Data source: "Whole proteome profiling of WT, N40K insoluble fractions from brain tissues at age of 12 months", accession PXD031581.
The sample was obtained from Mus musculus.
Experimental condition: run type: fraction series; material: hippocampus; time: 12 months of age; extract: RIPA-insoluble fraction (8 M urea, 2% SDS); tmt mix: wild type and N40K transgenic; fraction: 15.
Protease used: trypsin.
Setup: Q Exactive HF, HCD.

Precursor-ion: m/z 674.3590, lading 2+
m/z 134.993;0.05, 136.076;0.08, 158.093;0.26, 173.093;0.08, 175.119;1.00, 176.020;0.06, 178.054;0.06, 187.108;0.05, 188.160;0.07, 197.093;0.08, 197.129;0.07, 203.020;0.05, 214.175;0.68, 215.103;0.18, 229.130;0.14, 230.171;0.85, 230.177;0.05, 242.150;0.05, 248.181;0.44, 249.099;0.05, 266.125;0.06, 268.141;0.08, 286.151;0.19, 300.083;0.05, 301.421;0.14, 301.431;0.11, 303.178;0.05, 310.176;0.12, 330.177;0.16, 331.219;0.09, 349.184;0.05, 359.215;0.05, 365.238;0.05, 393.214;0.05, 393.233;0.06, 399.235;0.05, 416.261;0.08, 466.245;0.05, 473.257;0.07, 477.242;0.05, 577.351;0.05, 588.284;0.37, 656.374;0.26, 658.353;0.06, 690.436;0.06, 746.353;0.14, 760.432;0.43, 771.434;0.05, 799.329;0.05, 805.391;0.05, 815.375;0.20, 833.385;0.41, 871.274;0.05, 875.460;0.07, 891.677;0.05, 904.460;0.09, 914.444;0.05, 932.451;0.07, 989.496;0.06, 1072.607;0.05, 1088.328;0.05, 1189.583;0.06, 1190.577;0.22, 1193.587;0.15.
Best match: [+229.1629]-ENDSASVIQR (prob. 99%)
Modified residues: a TMT 6/10/11-plex tag on the N-terminus
Precursor error: +3.1 ppm
Backbone bonds with an ion: 8 of 9
Protein match: NMDA receptor synaptonuclear signaling and neuronal migration factor (Nsmf, Q99NF2)
Protein positions: 253-262
Protein's organism: Mus musculus
Stretches of unproven order: S4-A5
Ion assignments: 158.093 is y1-NH3 | 175.119 is y1 | 187.108 is SV internal | 230.171 is cleaved tag | 242.150 is IQ internal | 286.151 is y2-NH3 | 303.178 is y2 | 331.219 is a1 | 359.215 is b1 | 399.235 is y3-NH3 | 416.261 is y3 | 473.257 is b2 | 588.284 is b3 | 656.374 is y6-NH3 | 746.353 is b5 | 760.432 is y7 | 805.391 is a6 | 815.375 is b6-H2O | 833.385 is b6 | 875.460 is y8 | 904.460 is a7 | 914.444 is b7-H2O | 932.451 is b7 | 989.496 is y9